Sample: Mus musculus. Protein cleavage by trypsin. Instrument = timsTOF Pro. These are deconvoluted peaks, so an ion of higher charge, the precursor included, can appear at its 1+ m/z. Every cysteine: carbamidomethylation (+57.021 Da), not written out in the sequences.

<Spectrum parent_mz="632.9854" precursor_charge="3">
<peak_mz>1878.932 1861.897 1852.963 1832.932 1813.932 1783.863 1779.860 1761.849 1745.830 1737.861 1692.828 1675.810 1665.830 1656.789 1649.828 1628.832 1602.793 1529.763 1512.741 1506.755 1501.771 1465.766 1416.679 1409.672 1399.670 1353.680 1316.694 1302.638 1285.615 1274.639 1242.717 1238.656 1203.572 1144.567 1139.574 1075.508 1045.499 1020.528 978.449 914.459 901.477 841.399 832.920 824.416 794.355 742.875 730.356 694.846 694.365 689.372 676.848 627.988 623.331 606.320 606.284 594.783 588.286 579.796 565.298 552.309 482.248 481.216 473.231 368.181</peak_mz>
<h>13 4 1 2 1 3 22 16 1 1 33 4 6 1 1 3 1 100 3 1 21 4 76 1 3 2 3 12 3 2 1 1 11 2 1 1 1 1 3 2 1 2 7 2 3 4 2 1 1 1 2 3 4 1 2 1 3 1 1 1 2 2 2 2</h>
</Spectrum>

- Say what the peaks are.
  368.181 y3+ +YSV, 623.331 b5+, 694.365 b6+ +A, 841.399 b7+ +M(+15.99), 1075.508 b9+ +HP, 1203.572 b10+ +Q, 1302.638 b11+ +V, 1416.679 b12+ +N, 1529.763 b13+ +I, 1692.828 b14+ +Y, 1779.860 b15+ +S, 901.477 y8-H2O+, 1139.574 y10-CH4SO+, 1506.755 y13-H2O+, 914.459 b8-CH4SO+, 1285.615 b11-NH3+, 1465.766 b13-CH4SO+, 1512.741 b13-NH3+, 1628.832 b14-CH4SO+, 1675.810 b14-NH3+, 1761.849 b15-H2O+, 1274.639 a11+, 1501.771 a13+, 552.309 internal PQVNI

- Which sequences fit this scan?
  WSVHIAM(+15.99)HPQVNIYSV (0.99)

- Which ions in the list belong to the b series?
  b5, b6, b7, b9, b10, b11, b12, b13, b14 and b15.

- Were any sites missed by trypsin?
  None.